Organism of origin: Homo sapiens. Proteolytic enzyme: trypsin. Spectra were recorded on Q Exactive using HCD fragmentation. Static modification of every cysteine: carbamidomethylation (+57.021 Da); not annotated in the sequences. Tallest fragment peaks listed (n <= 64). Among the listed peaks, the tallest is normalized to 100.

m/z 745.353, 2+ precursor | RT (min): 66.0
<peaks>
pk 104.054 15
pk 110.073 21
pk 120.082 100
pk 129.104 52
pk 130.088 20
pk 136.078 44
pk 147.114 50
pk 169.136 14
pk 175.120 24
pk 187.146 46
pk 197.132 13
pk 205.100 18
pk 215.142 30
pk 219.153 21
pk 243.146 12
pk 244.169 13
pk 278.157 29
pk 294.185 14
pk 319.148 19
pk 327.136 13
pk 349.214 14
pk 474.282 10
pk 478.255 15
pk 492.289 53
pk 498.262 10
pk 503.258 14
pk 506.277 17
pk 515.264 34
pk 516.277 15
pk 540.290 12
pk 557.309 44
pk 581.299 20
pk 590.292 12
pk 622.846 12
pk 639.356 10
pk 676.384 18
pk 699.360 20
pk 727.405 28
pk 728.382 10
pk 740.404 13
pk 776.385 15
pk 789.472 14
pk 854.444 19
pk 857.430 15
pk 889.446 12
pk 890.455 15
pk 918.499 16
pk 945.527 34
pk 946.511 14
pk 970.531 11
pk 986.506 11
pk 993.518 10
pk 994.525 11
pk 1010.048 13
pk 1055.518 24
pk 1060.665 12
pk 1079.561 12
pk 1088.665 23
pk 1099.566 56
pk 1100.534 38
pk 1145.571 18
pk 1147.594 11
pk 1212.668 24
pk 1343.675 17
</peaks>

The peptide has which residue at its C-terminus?
Lysine, K.

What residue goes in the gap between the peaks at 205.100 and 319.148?
The separation is 114.048, consistent with asparagine (N) at residue mass 114.043.

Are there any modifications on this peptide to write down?
No, nothing to report.

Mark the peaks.
147.114  y1 +K
294.185  y2 +F
492.289  y4 +PT
639.356  y5 +F
740.404  y6 +T
854.444  y7 +N
1100.534  y9 +DM
205.100  b2 +FG
319.148  b3 +N
129.104  y1-H2O
130.088  y1-NH3
474.282  y4-H2O
104.054  Imm-M
120.082  Imm-F

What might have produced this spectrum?
FGNADMNTFPTFK 99%

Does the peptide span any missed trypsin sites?
Zero missed sites.

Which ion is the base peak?
m/z: 120.082 | Ion: Imm-F | Description: the immonium ion of phenylalanine

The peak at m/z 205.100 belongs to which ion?
The peak at m/z 205.100 is the ion b2, which here means the first 2 residues (FG), charge 1+.